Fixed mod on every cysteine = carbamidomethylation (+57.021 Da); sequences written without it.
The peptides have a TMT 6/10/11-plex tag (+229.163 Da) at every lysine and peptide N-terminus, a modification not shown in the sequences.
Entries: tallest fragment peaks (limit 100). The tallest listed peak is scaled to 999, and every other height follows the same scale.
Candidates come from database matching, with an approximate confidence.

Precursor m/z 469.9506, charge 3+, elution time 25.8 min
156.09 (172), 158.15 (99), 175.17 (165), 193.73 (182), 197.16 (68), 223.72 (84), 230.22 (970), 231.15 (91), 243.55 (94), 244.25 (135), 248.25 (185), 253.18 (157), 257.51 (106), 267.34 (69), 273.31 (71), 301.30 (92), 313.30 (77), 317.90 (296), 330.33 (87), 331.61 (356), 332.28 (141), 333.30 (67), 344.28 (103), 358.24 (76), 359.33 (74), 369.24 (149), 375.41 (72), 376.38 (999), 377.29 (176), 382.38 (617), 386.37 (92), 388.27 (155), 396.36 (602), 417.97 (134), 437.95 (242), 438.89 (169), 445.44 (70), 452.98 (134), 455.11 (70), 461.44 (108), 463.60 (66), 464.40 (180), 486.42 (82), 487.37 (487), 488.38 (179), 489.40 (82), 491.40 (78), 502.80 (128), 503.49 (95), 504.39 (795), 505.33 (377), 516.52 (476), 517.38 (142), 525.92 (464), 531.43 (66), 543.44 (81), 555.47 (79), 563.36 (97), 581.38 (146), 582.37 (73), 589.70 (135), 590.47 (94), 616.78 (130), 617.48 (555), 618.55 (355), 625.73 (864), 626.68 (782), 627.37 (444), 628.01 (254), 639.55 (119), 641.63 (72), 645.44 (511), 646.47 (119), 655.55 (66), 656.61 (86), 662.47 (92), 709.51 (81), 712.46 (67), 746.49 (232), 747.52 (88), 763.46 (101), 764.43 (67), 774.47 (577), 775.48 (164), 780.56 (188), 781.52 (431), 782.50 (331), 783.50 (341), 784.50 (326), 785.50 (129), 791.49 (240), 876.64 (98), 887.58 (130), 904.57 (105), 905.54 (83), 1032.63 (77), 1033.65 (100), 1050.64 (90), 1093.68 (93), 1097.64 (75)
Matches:
#1 RFEELQK 99%
PTMs: only the fixed ones; Explained intensity: 26%; Backbone bonds with an ion: 6 of 6; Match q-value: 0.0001
Identified fragments: y(1) 376.38 | y(2) 504.39 | y(3) 617.48 | y(4) 746.49 | b(1) 386.37 | b(1)^2 193.73 | b(2)^2 267.34 | b(3) 662.47 | b(3)^2 331.61 | b(4) 791.49 | b(4)^2 396.36 | b(5) 904.57 | b(5)^2 452.98 | b(6) 1032.63 | y(2)-H2O 486.42 | b(3)-NH3 645.44 | y(1)+i 377.29 | b(3)-NH3+i 646.47 | y(4)+i 747.52

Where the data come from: Material from Homo sapiens was analysed. Proteolytic enzyme: trypsin. For these measurements the instrument was Orbitrap Fusion and fragmentation was done by HCD. Fragments were measured at unit resolution, so match them within 0.5 m/z.